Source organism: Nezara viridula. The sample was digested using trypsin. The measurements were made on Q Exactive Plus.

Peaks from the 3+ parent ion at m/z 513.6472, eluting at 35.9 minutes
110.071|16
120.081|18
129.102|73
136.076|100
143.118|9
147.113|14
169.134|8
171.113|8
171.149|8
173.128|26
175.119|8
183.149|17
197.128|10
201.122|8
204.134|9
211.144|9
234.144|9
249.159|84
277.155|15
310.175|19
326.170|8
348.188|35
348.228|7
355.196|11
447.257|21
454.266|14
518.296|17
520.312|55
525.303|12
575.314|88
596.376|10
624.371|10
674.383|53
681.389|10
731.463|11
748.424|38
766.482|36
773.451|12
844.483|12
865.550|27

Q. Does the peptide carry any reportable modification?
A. No, there is none to report.

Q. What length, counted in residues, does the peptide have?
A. Peptide length = 17 residues.

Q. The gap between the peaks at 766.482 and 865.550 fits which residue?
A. Gap 99.068: valine (V), residue mass 99.068.

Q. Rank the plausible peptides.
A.
#1 IKPGSLVAVVGAVGSGK, 0.99

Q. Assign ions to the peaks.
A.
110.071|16 [unassigned]
120.081|18 [unassigned]
129.102|73 [y1-H2O+]
136.076|100 [unassigned]
143.118|9 [VA-CO internal]
147.113|14 [y1+]
169.134|8 [unassigned]
171.113|8 [VA internal]
171.149|8 [unassigned]
173.128|26 [SL-CO internal]
175.119|8 [unassigned]
183.149|17 [unassigned]
197.128|10 [unassigned]
201.122|8 [SL internal]
204.134|9 [y2+]
211.144|9 [unassigned]
234.144|9 [unassigned]
249.159|84 [unassigned]
277.155|15 [unassigned]
310.175|19 [unassigned]
326.170|8 [unassigned]
348.188|35 [y4+]
348.228|7 [b7++]
355.196|11 [PGSL internal]
447.257|21 [y5+]
454.266|14 [PGSLV internal]
518.296|17 [y6+]
520.312|55 [y12-NH3++]
525.303|12 [PGSLVA internal]
575.314|88 [y7+]
596.376|10 [b6+]
624.371|10 [unassigned]
674.383|53 [y8+]
681.389|10 [unassigned]
731.463|11 [unassigned]
748.424|38 [unassigned]
766.482|36 [b8+]
773.451|12 [y9+]
844.483|12 [y10+]
865.550|27 [b9+]

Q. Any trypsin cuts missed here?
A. None.

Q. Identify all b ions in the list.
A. b6, b7, b8 and b9.

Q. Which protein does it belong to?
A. ABC-type glutathione-S-conjugate transporter (NEZAVI_LOCUS10814, A0A9P0MR34), residues 646 to 662; the same sequence is also encoded elsewhere (other genes: 1).